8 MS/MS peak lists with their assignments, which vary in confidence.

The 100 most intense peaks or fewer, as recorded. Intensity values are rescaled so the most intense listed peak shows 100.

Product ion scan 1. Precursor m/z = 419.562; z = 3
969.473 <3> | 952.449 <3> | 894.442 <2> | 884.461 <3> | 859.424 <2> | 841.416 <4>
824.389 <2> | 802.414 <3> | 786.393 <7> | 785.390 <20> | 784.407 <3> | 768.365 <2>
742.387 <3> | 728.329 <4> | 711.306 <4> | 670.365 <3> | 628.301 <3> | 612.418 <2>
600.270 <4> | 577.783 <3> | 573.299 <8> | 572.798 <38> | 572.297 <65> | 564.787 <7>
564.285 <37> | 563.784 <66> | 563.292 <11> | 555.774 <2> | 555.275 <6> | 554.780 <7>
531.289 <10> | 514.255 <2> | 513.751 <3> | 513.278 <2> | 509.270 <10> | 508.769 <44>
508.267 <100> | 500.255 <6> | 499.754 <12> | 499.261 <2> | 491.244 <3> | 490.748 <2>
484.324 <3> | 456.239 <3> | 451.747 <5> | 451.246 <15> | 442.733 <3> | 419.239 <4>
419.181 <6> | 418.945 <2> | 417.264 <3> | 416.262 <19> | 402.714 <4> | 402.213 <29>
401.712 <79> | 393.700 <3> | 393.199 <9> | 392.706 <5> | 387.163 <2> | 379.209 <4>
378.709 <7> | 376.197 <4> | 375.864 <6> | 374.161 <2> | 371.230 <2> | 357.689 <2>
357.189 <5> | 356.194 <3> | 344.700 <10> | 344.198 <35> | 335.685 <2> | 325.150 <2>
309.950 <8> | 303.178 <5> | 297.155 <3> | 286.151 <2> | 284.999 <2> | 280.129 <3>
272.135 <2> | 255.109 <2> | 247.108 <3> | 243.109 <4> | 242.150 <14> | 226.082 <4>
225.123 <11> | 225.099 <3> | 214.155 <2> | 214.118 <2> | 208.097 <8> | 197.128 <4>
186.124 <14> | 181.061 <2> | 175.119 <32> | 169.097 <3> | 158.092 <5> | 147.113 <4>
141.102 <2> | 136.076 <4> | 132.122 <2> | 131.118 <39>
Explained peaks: {"175.12": "y1", "303.18": "y2", "416.26": "y3", "531.29": "y4", "344.20": "y5++", "802.41": "y6", "401.71": "y6++", "451.25": "y7++", "508.27": "y8++", "572.30": "y9++", "242.15": "b2", "356.19": "b3", "841.42": "b7", "158.09": "y1-NH3", "286.15": "y2-NH3", "513.28": "y4-H2O", "670.37": "y5-NH3", "335.69": "y5-NH3++", "784.41": "y6-H2O", "785.39": "y6-NH3", "392.71": "y6-H2O++", "393.20": "y6-NH3++", "884.46": "y7-NH3", "442.73": "y7-NH3++", "499.26": "y8-H2O++", "499.75": "y8-NH3++", "563.29": "y9-H2O++", "563.78": "y9-NH3++", "225.12": "b2-NH3", "824.39": "b7-NH3", "214.16": "a2", "186.12": "NV-CO internal", "214.12": "NV internal", "243.11": "QN internal", "272.14": "N[+0.9840]R internal", "387.16": "N[+0.9840]RD internal", "344.70": "y5++ iso1", "393.70": "y6-NH3++ iso1", "402.21": "y6++ iso1", "402.71": "y6++ iso2", "417.26": "y3 iso1", "451.75": "y7++ iso1", "500.26": "y8-NH3++ iso1", "508.77": "y8++ iso1", "509.27": "y8++ iso2", "564.29": "y9-NH3++ iso1", "564.79": "y9-NH3++ iso2", "572.80": "y9++ iso1", "573.30": "y9++ iso2", "786.39": "y6-NH3 iso1"}
Candidate peptides:
#1 LQNVN[+0.9840]RDIQR	99%
PTMs: deamidation on N5
Formula: C51H89N19O18
Intensity explained: 79%
Protein's organism: Homo sapiens

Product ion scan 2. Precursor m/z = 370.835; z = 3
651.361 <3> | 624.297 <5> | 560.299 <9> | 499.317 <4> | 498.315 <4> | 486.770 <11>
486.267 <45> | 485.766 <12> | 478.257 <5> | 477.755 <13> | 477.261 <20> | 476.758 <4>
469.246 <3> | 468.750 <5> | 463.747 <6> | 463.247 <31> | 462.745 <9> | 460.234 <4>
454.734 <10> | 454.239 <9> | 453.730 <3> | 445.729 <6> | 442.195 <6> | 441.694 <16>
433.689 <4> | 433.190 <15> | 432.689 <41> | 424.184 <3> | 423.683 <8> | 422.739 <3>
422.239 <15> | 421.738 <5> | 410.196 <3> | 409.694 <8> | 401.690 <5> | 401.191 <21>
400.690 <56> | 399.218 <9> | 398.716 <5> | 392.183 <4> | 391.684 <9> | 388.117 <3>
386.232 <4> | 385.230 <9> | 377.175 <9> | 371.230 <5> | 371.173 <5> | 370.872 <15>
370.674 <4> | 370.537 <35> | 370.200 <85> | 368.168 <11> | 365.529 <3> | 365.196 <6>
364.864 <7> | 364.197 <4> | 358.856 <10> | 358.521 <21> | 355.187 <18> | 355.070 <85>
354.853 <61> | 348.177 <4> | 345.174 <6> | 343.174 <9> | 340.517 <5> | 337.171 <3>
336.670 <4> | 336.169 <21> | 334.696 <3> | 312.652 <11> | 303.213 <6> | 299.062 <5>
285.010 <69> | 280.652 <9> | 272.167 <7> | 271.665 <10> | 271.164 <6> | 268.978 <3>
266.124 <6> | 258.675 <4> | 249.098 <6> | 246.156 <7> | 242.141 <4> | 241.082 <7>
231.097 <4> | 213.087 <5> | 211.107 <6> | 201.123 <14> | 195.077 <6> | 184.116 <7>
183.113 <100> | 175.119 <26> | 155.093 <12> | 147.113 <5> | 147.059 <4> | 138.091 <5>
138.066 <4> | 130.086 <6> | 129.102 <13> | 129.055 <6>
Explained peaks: {"175.12": "y1", "303.21": "y2", "477.26": "y3", "624.30": "y4", "312.65": "y4++", "377.18": "y5++", "441.69": "y6++", "460.23": "y3-NH3", "560.30": "y4-CH4SO", "280.65": "y4-CH4SO++", "345.17": "y5-CH4SO++", "368.17": "y5-H2O++", "409.69": "y6-CH4SO++", "432.69": "y6-H2O++", "211.11": "b2-H2O", "201.12": "a2", "410.20": "y6-CH4SO++ iso1", "433.19": "y6-H2O++ iso1", "433.69": "y6-H2O++ iso2", "442.20": "y6++ iso1"}
Candidate peptides:
#1 EVEEM[+15.9949]C[+71.0371]KR	90%
PTMs: oxidation on M5 and propionamide on C6
Formula: C43H75N13O17S2
Intensity explained: 18%
Protein's organism: Homo sapiens

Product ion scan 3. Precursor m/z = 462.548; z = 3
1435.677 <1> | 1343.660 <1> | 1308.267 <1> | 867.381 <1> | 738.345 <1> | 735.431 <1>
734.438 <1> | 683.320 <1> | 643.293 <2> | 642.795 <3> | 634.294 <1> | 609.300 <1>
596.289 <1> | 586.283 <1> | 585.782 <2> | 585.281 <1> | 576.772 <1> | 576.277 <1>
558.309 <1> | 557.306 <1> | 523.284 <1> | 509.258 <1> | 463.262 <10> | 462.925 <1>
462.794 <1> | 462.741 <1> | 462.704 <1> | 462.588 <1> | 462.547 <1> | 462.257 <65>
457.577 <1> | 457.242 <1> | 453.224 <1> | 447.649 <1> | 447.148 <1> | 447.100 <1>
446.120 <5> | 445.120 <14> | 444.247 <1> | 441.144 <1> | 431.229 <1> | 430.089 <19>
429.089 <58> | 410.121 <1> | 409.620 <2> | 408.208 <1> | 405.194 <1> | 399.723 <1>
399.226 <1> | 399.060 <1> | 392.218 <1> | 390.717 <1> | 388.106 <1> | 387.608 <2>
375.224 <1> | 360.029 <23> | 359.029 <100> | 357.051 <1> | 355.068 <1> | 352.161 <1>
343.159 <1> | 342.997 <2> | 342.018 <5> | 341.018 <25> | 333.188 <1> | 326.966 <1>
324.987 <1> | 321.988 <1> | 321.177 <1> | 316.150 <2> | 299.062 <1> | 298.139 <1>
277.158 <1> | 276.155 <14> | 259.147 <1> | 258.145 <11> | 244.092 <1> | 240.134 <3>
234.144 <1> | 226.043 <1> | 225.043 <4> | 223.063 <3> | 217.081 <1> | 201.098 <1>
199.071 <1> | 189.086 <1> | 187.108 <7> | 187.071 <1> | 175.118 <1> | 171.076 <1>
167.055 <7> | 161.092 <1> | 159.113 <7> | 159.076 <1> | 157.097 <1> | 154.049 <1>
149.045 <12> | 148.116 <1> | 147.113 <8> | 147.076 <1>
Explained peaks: {"147.11": "y1", "234.14": "y2", "321.18": "y3", "161.09": "y3++", "408.21": "y4", "509.26": "y5", "596.29": "y6", "683.32": "y7", "585.28": "y10++", "642.80": "y11++", "217.08": "b2", "352.16": "b5++", "867.38": "y8-H2O", "576.28": "y10-H2O++", "576.77": "y10-NH3++", "199.07": "b2-H2O", "343.16": "b5-H2O++", "189.09": "a2", "462.55": "precursor+++", "148.12": "y1 iso1", "585.78": "y10++ iso1", "586.28": "y10++ iso2", "643.29": "y11++ iso1"}
Candidate peptides:
#1 TDQRW[+15.9949]SSTSSSK	35%

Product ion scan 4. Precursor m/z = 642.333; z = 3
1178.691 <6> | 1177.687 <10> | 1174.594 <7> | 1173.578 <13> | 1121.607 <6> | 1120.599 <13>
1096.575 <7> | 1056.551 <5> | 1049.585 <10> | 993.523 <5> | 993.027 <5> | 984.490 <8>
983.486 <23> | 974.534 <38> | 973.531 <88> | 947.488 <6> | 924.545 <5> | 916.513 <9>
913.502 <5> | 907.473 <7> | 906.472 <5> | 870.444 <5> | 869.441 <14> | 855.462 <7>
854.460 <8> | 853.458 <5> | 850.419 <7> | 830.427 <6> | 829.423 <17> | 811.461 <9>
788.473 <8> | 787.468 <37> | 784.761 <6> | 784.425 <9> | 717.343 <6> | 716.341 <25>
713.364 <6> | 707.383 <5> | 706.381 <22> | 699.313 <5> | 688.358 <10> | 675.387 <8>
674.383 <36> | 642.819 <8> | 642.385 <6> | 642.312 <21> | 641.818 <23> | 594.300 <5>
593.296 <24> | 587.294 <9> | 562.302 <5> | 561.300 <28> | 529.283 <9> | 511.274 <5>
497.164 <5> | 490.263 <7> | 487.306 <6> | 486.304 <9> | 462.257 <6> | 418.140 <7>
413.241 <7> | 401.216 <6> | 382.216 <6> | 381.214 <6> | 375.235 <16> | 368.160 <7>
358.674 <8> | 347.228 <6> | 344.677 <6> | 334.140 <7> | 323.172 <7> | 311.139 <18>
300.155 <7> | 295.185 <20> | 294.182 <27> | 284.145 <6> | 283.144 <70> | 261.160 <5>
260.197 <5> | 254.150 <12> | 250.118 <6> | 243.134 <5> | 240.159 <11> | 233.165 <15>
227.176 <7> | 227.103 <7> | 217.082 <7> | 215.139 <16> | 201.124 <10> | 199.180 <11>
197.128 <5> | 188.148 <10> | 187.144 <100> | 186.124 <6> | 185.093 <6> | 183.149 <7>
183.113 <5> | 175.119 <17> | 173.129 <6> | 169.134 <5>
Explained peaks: {"347.23": "y3", "462.26": "y4", "593.30": "y5", "706.38": "y6", "869.44": "y7", "983.49": "y8", "1096.58": "y9", "587.29": "b4", "716.34": "b5", "358.67": "b5++", "829.42": "b6", "1056.55": "b8", "699.31": "b5-NH3", "594.30": "y5 iso1", "707.38": "y6 iso1", "717.34": "b5 iso1", "830.43": "b6 iso1", "870.44": "y7 iso1", "984.49": "y8 iso1"}
Candidate peptides:
#1 LK[+57.0215]C[+57.0215]QELLNYIMDTVK	45%
#2 [+57.0215]-LKC[+57.0215]QELLNYIMDTVK	25%
The site of the modification is ambiguous.

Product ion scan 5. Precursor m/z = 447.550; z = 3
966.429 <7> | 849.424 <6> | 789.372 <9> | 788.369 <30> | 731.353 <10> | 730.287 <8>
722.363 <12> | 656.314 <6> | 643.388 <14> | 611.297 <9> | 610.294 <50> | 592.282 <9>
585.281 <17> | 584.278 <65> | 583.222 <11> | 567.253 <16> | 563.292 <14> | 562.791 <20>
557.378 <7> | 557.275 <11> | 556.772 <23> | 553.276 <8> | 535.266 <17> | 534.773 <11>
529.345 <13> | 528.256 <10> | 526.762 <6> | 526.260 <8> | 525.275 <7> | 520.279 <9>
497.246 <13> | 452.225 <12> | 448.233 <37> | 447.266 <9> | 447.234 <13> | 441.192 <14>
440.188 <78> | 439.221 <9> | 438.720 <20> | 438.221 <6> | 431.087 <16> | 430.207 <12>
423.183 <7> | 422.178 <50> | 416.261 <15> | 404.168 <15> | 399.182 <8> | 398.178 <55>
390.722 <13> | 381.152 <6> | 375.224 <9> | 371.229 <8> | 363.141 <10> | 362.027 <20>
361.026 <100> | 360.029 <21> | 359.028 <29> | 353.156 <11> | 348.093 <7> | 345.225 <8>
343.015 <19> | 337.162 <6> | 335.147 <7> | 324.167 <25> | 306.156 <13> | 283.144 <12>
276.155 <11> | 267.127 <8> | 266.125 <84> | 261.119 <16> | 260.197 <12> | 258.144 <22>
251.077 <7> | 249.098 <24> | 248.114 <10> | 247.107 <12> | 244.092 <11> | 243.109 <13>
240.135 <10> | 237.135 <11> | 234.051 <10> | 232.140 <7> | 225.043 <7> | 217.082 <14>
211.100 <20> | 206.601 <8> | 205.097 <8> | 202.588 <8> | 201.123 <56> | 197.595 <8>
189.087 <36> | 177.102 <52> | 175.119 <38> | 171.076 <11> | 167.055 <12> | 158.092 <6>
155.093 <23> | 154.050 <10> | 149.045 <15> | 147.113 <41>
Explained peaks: {"261.12": "y2", "398.18": "y3", "497.25": "y4", "584.28": "y5", "731.35": "y6", "788.37": "y7", "266.13": "b2", "353.16": "b3", "440.19": "b4", "553.28": "b5", "610.29": "b6", "243.11": "y2-H2O", "244.09": "y2-NH3", "381.15": "y3-NH3", "567.25": "y5-NH3", "248.11": "b2-H2O", "249.10": "b2-NH3", "335.15": "b3-H2O", "422.18": "b4-H2O", "535.27": "b5-H2O", "592.28": "b6-H2O", "525.28": "a5", "240.14": "SIG-H2O internal", "258.14": "SIG internal", "306.16": "SVH-H2O internal", "324.17": "SVH internal", "452.23": "SVHQ internal", "267.13": "b2 iso1", "399.18": "y3 iso1", "423.18": "b4-H2O iso1", "441.19": "b4 iso1", "585.28": "y5 iso1", "611.30": "b6 iso1", "789.37": "y7 iso1"}
Candidate peptides:
#1 HQSSIGFSVHQN	99%
PTMs: none
Formula: C57H85N19O19
Intensity explained: 41%
Protein's organism: Homo sapiens

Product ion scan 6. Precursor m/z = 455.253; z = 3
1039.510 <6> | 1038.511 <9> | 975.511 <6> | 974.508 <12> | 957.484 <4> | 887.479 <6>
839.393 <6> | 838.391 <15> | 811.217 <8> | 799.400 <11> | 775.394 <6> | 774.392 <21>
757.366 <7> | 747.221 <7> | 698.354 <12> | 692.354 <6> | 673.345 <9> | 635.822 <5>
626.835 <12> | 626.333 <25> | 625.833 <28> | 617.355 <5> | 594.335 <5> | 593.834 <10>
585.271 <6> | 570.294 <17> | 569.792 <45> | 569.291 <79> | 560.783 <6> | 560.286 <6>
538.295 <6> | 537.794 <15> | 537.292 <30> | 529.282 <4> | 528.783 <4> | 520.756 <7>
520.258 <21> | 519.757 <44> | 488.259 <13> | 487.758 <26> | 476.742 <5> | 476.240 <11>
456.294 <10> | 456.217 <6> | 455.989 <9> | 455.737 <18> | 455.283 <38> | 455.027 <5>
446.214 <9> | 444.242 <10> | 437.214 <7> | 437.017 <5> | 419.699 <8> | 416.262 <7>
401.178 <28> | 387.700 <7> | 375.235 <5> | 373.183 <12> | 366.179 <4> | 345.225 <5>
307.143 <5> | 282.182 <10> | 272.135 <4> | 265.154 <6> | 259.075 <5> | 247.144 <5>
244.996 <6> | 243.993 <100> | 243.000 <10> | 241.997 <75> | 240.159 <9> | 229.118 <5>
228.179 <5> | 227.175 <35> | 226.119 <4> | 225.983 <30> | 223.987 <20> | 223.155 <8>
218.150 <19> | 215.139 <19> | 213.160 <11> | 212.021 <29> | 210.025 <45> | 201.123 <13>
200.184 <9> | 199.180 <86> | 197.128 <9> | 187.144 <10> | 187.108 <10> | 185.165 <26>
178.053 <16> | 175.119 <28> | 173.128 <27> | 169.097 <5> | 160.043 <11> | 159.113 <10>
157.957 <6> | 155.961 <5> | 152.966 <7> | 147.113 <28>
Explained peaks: {"147.11": "y1", "307.14": "y2", "838.39": "y6", "419.70": "y6++", "476.24": "y7++", "1038.51": "y8", "519.76": "y8++", "569.29": "y9++", "625.83": "y10++", "227.18": "b2", "560.29": "y9-H2O++", "199.18": "a2", "200.18": "a2 iso1", "228.18": "b2 iso1", "476.74": "y7++ iso1", "520.26": "y8++ iso1", "520.76": "y8++ iso2", "560.78": "y9-H2O++ iso1", "569.79": "y9++ iso1", "570.29": "y9++ iso2", "626.33": "y10++ iso1", "626.84": "y10++ iso2", "839.39": "y6 iso1", "1039.51": "y8 iso1"}
Candidate peptides:
#1 ILVSLTMK[+57.0215]NC[+57.0215]K	40%
#2 ILVSLTM[+57.0215]KNC[+57.0215]K	35%
The site of the modification is ambiguous.

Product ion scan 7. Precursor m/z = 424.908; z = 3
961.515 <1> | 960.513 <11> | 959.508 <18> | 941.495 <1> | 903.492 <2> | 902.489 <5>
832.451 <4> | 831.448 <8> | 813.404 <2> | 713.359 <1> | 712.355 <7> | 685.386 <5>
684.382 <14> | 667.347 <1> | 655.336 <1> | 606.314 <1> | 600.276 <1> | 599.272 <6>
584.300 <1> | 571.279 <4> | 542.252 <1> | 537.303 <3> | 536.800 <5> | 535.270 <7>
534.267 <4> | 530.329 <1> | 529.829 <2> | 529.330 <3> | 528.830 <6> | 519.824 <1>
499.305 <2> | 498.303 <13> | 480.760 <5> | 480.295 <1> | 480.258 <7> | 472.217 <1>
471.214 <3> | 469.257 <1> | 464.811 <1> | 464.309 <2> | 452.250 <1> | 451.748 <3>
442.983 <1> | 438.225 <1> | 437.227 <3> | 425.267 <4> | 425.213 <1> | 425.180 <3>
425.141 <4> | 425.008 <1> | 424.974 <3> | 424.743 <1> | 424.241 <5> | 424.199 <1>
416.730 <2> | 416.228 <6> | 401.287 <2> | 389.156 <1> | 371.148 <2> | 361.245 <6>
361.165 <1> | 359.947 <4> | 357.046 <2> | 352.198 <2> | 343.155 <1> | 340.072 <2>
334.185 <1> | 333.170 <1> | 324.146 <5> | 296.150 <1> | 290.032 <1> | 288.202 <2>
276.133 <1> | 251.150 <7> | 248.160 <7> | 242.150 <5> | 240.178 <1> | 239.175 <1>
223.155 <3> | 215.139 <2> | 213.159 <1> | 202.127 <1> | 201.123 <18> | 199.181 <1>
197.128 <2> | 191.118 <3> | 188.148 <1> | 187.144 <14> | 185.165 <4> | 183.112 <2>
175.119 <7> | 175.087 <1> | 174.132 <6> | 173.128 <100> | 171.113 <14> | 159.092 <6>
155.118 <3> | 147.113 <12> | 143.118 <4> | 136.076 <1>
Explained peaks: {"147.11": "y1", "248.16": "y2", "361.25": "y3", "498.30": "y4", "684.38": "y5", "831.45": "y6", "416.23": "y6++", "902.49": "y7", "451.75": "y7++", "959.51": "y8", "480.26": "y8++", "536.80": "y9++", "201.12": "b2", "480.30": "y4-H2O", "334.19": "y5-NH3++", "941.50": "y8-H2O", "183.11": "b2-H2O", "173.13": "a2", "143.12": "IG-CO internal", "171.11": "IG internal", "185.17": "VI-CO internal", "187.14": "LT-CO internal", "197.13": "LT-H2O internal", "213.16": "VI internal", "215.14": "LT internal", "223.16": "HL-CO internal", "242.15": "IGA internal", "251.15": "HL internal", "276.13": "GAF internal", "296.15": "WH-CO internal", "324.15": "WH internal", "352.20": "HLT internal", "437.23": "WHL internal", "471.21": "FWH internal", "542.25": "AFWH internal", "584.30": "FWHL internal", "159.09": "imm W", "174.13": "a2 iso1", "188.15": "LT-CO internal iso1", "202.13": "b2 iso1", "416.73": "y6++ iso1", "452.25": "y7++ iso1", "472.22": "FWH internal iso1", "480.76": "y8++ iso1", "499.31": "y4 iso1", "537.30": "y9++ iso1", "685.39": "y5 iso1", "832.45": "y6 iso1", "903.49": "y7 iso1", "960.51": "y8 iso1", "961.52": "y8 iso2"}
Candidate peptides:
#1 TVIGAFWHLTK	99%
PTMs: none
Formula: C62H93N15O14
Intensity explained: 75%
Protein's organism: Homo sapiens

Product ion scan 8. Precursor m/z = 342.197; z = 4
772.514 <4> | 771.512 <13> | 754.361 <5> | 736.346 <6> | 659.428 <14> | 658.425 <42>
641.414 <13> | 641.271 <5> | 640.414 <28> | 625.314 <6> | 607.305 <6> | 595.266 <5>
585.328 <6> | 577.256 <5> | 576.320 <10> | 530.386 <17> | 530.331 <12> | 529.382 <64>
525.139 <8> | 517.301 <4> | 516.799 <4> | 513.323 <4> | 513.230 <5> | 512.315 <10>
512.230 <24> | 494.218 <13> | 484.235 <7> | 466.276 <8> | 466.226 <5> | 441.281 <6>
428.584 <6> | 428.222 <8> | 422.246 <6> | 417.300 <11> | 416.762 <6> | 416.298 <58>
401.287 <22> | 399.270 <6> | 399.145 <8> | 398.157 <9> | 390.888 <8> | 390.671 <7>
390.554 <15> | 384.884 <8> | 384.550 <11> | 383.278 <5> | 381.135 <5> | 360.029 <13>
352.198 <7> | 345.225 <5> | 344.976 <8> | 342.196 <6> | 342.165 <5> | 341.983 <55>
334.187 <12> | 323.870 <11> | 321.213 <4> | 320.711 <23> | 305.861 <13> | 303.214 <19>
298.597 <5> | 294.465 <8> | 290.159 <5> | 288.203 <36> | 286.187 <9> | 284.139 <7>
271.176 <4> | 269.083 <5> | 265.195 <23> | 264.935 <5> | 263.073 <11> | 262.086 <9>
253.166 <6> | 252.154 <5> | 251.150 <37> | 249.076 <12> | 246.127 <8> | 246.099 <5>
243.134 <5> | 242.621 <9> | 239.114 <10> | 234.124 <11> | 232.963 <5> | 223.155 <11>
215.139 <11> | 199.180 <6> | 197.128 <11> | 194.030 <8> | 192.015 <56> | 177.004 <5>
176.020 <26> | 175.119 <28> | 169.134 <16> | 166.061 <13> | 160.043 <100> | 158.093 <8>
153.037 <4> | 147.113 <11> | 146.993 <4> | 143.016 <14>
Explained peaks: {"147.11": "y1", "303.21": "y2", "416.30": "y3", "529.38": "y4", "265.20": "y4++", "658.43": "y5", "771.51": "y6", "466.28": "y7++", "516.80": "y8++", "585.33": "y9++", "390.55": "y9+++", "197.13": "b2", "334.19": "b3", "595.27": "b5", "286.19": "y2-NH3", "399.27": "y3-NH3", "640.41": "y5-H2O", "320.71": "y5-H2O++", "576.32": "y9-H2O++", "577.26": "b5-H2O", "169.13": "a2", "342.20": "precursor++++", "352.20": "LHT internal", "381.14": "HTC[+57.0215]-H2O internal", "383.28": "LLR internal", "399.15": "HTC[+57.0215] internal", "512.23": "LHTC[+57.0215] internal", "321.21": "y5-H2O++ iso1", "390.89": "y9+++ iso1", "417.30": "y3 iso1", "513.23": "LHTC[+57.0215] internal iso1", "517.30": "y8++ iso1", "530.39": "y4 iso1", "641.41": "y5-H2O iso1", "659.43": "y5 iso1", "772.51": "y6 iso1"}
Candidate peptides:
#1 T[-18.0106]LHTC[+57.0215]LELLRK	55%
#2 TLHT[-18.0106]C[+57.0215]LELLRK	30%
The site of the modification is ambiguous.
Protein's organism: Homo sapiens

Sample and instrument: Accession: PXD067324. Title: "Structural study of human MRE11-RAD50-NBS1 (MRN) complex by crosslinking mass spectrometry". Biological source: Homo sapiens. Crosslinking mass spectrometry of purified recombinant human MRE11-RAD50-NBS1 (MRN) complex bound to DNA in the presence of ATM, to support cryo-EM structural models of DNA end sensing. One crosslinked gel sample was injected twice with two stepped collision energy settings. Protease for the digest: trypsin. Tandem mass spectra were obtained on Orbitrap Exploris 480. These are deconvoluted peaks, so an ion of higher charge, the precursor included, can appear at its 1+ m/z.